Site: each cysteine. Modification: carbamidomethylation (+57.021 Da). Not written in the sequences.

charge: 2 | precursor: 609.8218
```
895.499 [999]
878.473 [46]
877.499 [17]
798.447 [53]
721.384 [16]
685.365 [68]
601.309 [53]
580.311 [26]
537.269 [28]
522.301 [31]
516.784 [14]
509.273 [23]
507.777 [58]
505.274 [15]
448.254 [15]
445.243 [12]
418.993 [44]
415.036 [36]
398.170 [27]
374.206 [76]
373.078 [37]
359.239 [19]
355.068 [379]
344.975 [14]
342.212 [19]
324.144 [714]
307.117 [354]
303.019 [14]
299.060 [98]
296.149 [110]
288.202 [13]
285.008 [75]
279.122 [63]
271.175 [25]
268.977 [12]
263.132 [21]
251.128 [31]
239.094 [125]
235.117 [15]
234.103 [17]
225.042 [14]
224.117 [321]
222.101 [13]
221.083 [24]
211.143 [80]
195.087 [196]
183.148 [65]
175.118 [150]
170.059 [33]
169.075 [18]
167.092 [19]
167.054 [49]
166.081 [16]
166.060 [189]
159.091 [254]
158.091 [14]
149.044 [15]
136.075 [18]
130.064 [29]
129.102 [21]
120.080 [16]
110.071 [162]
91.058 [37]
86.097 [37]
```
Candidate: WHPLYYAIR
Confidence: near certain
Modified residues: none; Theoretical neutral mass: 1217.6346 Da; Error: -4.5 ppm; Cleavages seen: 8 of 8; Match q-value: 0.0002; Observed mass: 1217.629 Da; Order not fixed by the main ion series: none
Interpreted peaks: 895.499 y7, 324.144 b2, 159.091 immonium W, 110.071 immonium H, 175.118 y1, 296.149 a2, 211.143 int. PL, 374.206 int. PLY, 685.365 y5, 183.148 int. PL-CO, 798.447 y6, 601.309 precursor-NH3++, 878.473 y7-NH3, 86.097 immonium L/I, 522.301 y4, 537.269 int. PLYY, 398.170 int. YYA, 271.175 y2-NH3, 359.239 y3, 342.212 y3-NH3, 136.075 immonium Y, 721.384 int. PLYYAI, 235.117 int. HP, 505.274 y4-NH3, 448.254 y7++, 516.784 y8++, 158.091 y1-NH3, 288.202 y2

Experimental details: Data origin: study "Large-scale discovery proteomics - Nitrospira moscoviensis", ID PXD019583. Source organism: Nitrospira moscoviensis. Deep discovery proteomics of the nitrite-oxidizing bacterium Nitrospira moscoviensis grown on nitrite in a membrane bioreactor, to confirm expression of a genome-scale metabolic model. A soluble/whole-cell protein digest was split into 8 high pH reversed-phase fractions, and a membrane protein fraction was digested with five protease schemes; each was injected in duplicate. Sample conditions: run type: fraction series; strain: M-1; genome: NZ_CP011801.1; material: cells; medium: NOB mineral salts medium with nitrite; setting: membrane bioreactor, steady state; extract: soluble protein fraction, high pH reversed-phase fractionated; fraction: high pH fraction 7. Enzyme used for proteolysis: trypsin. Tandem mass spectra were obtained on Q Exactive.